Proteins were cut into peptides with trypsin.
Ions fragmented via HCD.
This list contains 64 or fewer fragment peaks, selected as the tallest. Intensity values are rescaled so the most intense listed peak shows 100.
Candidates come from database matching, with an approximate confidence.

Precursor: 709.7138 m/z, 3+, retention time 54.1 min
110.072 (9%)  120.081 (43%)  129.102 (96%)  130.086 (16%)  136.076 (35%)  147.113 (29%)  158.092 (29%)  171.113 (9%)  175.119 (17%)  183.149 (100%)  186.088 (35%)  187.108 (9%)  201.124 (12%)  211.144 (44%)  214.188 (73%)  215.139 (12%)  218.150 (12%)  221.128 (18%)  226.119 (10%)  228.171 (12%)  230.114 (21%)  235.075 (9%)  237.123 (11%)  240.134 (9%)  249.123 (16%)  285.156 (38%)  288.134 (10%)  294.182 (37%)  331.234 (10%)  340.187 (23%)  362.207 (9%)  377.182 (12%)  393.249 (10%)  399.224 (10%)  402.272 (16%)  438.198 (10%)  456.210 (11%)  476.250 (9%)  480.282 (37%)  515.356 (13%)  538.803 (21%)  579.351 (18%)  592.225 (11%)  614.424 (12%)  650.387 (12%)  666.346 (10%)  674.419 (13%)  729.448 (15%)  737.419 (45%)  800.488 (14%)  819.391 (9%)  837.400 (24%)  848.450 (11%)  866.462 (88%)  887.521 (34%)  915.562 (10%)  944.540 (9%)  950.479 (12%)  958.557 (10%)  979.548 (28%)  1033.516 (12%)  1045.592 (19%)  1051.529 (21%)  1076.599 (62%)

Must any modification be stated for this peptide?
No, there is none to report.

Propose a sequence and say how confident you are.
VKTYTDELTPIESAVSVFK 0.99

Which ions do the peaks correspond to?
y1+ = 147.113, y2+ = 294.182, y3+ = 393.249, y4+ = 480.282, y5+ = 579.351, y6+ = 650.387, y7+ = 737.419, y8+ = 866.462, y9+ = 979.548, y10+ = 1076.599, y10++ = 538.803, b2+ = 228.171, b7+ = 837.400, b8+ = 950.479, b9+ = 1051.529, y1-H2O+ = 129.102, y1-NH3+ = 130.086, y8-H2O+ = 848.450, b2-NH3+ = 211.144, b7-H2O+ = 819.391, b9-H2O+ = 1033.516, internal AV = 171.113, internal VS = 187.108, internal LT = 215.139, internal PIE = 340.187, imm. F = 120.081, imm. Y = 136.076
Probably mixed in: NAVTQFVSSM[Oxidation]SASADVLALAK (3+, m/z 709.37): b2+ = 186.088, y2+ = 218.150, b3+ = 285.156, y3+ = 331.234, y4+ = 402.272, y5+ = 515.356, y6+ = 614.424, y7+ = 729.448, y8+ = 800.488, y9+ = 887.521, y10+ = 958.557, y11+ = 1045.592